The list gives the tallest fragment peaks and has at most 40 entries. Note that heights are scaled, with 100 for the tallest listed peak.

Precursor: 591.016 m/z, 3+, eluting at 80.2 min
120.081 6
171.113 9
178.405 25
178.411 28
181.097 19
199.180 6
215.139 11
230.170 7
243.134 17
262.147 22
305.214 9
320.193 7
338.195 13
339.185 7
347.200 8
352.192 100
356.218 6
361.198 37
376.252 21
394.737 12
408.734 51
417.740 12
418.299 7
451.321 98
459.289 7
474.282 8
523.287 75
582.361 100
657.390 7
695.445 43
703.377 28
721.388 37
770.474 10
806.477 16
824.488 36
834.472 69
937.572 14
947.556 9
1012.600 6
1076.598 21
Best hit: (+304.21)-AM(+15.99)PTLIELMK(+304.21)
Confidence: 99%
Modified residues: a TMTpro tag on the N-terminus, oxidation on M2 and a TMTpro tag on K10
Explained intensity: 62%
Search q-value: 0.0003
Measured neutral mass: 1770.026 Da
Specificity: one end was not made by the enzyme
Residues whose order the peaks leave open: P3-T4
Labelled peaks:
y1: 451.321
y2: 582.361
y3: 695.445
y4: 824.488
y5: 937.572
b1: 376.252
b2: 523.287
b4: 721.388
b5: 834.472
b6: 947.556
b7: 1076.598
y4-18: 806.477
b2-64: 459.289
b4-64: 657.390
b4-18: 703.377
b5-64: 770.474
b7-64: 1012.600
internal TL: 215.139
internal IE: 243.134
internal LIE: 356.218
cleaved tag: 305.214

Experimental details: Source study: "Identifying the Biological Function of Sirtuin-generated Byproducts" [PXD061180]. The origin of the sample is Homo sapiens. Recorded for this sample: strain: HCT116; material: cell lysate; extract: soluble fraction after 48-58 °C heat gradient; multiplexed treatments: water control, O-acetyl-ADP-ribose, ADP-ribose, nicotinamide, NAD, AMP (1 mM each). The peptides come from proteins digested with trypsin. Spectra were acquired by HCD fragmentation; the instrument was Orbitrap Fusion Lumos.